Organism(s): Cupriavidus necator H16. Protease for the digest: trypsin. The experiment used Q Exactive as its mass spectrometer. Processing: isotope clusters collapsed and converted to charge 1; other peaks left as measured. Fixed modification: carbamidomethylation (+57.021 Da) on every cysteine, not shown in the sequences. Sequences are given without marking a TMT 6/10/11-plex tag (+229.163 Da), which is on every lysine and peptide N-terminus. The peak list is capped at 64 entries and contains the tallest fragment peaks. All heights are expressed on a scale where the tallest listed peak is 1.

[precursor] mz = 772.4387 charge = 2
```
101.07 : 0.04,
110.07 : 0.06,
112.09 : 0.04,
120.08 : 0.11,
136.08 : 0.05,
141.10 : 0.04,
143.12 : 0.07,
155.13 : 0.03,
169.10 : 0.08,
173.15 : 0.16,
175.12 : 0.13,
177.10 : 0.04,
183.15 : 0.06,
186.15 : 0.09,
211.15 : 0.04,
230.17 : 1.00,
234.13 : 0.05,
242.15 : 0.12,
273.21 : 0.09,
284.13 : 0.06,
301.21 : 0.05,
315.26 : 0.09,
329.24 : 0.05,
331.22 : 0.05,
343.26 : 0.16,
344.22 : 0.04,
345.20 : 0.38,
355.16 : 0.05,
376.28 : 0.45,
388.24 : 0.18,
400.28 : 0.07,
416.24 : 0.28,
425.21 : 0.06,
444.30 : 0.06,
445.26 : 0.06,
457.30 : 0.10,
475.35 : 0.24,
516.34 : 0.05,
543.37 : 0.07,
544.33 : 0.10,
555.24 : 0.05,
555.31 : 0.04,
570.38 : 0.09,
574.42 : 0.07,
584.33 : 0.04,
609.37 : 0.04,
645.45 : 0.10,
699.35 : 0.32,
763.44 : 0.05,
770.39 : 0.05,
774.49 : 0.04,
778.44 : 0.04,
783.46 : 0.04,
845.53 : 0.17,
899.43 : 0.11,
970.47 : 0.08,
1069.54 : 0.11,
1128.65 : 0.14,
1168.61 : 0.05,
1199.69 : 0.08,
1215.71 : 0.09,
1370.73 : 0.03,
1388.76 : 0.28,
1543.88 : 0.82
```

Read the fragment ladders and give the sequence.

Precursor m/z 772.4387, charge 2+, neutral mass 1542.863 Da.

The y series is read from the C-terminus and starts from water plus a proton (19.018):
y1 376.28: +357.26 = K(+229.16)
y2 475.35: +99.07 = V
y3 574.42: +99.07 = V
y4 645.45: +71.03 = A
y5 774.49: +129.04 = E
y6 845.53: +71.04 = A
y? 1128.65: +283.12 = perhaps P + W (order unknown)
y? 1199.69: +71.04 = A
Subtract the last y ion from the whole peptide (MH+): 344.18 = D with the terminal +229.16

For the b series, read from the N-terminus and start from a proton (1.007):
b1 345.20: +344.19 = D with the terminal +229.16
b2 416.24: +71.04 = A
b4 584.33: +168.09 = perhaps A + P (order unknown)
b5 699.35: +115.02 = D
b6 770.39: +71.04 = A
b7 899.43: +129.04 = E
b8 970.47: +71.04 = A
b9 1069.54: +99.07 = V
b10 1168.61: +99.07 = V
The last b ion falls 357.25 short of MH+ minus water, which corresponds to K(+229.16)

So far the sequence reads DA[168.09 Da]DAEAVVK, with masses in place of the unread parts.

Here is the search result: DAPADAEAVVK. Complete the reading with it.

- PA: calculated 168.090, observed 168.09
Peptide mass: 1542.866 Da (calculated).

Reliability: firm, 99%
Explained peaks:
| m/z | ion |
|---|---|
| 230.17 | whole tag |
| 284.13 | int. PAD |
| 345.20 | b1 |
| 355.16 | int. APAD |
| 376.28 | y1 |
| 388.24 | a2 |
| 416.24 | b2 |
| 475.35 | y2 |
| 555.24 | int. PADAEA |
| 574.42 | y3 |
| 584.33 | b4 |
| 645.45 | y4 |
| 699.35 | b5 |
| 763.44 | parent-18^2 |
| 770.39 | b6 |
| 774.49 | y5 |
| 845.53 | y6 |
| 899.43 | b7 |
| 970.47 | b8 |
| 1069.54 | b9 |
| 1128.65 | y9 |
| 1168.61 | b10 |
| 1199.69 | y10 |
| 1543.88 | parent |